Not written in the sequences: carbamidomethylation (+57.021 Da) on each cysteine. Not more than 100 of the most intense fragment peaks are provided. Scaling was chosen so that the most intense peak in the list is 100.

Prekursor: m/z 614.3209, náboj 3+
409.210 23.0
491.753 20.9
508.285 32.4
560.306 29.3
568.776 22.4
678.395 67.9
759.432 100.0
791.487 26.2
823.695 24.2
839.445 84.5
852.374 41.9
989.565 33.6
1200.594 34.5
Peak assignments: [(508.285, "y4"), (678.395, "y6 +AV"), (791.487, "y7 +L"), (989.565, "y9 +PT"), (759.432, "y13++"), (839.445, "y14++ +C"), (852.374, "b6")]
Hits:
1. YCEKRDPTLAVVAYR (0.90)
Mods: only the fixed ones; Elemental formula: C81H129N23O24S; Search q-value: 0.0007; Order taken from the database: E3-D6, P7-T8, A10-V11, V12-R15

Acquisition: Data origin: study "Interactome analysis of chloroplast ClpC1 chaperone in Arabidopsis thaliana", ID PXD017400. Taxon: Arabidopsis thaliana. Experimental condition: material: rosette leaf, StrepTactin affinity eluate. The enzyme used for digestion was trypsin. Instrument: Q Exactive.